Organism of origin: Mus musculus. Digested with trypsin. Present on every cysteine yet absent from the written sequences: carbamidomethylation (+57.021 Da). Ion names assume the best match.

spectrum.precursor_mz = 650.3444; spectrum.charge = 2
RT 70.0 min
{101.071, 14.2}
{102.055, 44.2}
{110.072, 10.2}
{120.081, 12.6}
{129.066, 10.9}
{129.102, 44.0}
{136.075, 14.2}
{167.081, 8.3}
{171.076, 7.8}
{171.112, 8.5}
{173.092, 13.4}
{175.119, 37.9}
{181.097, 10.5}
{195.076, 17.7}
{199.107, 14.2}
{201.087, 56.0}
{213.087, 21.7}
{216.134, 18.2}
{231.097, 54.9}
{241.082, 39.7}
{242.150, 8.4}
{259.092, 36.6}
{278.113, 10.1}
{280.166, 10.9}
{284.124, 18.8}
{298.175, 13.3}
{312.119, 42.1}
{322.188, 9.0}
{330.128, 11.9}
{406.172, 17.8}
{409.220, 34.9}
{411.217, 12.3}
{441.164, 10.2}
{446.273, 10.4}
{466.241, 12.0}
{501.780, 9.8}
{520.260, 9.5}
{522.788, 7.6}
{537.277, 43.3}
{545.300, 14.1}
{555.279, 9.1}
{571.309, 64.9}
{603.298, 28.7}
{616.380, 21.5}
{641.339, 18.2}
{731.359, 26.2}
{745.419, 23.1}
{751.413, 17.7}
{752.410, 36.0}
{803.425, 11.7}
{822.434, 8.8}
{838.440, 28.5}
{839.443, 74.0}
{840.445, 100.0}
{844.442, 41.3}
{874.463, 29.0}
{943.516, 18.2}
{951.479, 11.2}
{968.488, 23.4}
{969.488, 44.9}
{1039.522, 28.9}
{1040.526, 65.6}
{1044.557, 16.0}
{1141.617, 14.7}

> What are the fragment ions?
y1+	175.119
y4+	466.241
y5+	603.298
y6+	731.359
y7+	844.442
y8+	943.516
y9+	1044.557
y9++	522.788
y10+	1141.617
y10++	571.309
precursor-H2O++	641.339
int. PTV-H2O	280.166
int. PTV	298.175
immonium Q	101.071
immonium H	110.072
immonium F	120.081

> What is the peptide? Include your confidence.
GTPTVLQHFSGR (very high)
Further peaks fit a co-eluting peptide: EEAESTLQSFR, 2+, precursor 648.81. Ions: b2+ 259.092, y2+ 322.188, b3+ 330.128, y3+ 409.220, y4+ 537.277, y6+ 751.413, y7+ 838.440